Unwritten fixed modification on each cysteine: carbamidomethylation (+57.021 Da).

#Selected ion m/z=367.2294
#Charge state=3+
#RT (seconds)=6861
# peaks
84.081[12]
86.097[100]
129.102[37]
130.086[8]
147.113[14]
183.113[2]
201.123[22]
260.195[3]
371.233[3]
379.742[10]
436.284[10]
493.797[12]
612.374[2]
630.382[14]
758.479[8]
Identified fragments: 147.113 -> y1+ +K, 260.195 -> y2+ +L, 630.382 -> y5+ +EQL, 758.479 -> y6+ +K, 379.742 -> y6++, 436.284 -> y7++ +L, 493.797 -> y8++ +D, 129.102 -> y1-H2O+, 130.086 -> y1-NH3+, 612.374 -> y5-H2O+, 371.233 -> y6-NH3++, 201.123 -> a2+, 84.081 -> immonium K-NH3, 86.097 -> immonium L/I
Peptide candidates:
1. IDLKEQLLK | 99%
Molecular formula: C50H90N12O15 | Precursor mass error: +1.4 ppm | Organism: Pseudomonas putida | Neutral mass: 1098.666 Da | Order not fixed by the main ion series: E5-L7

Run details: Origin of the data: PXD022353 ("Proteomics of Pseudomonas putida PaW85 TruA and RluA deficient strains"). Source organism: Pseudomonas putida KT2440. Conditions of this sample: strain: PaW85 (KT2440 isogenic); material: whole cells; genotype: rluA deletion; medium: M9 glucose + casamino acids; time: mid-log phase. The enzyme used for digestion was trypsin. The data come from LTQ Orbitrap XL.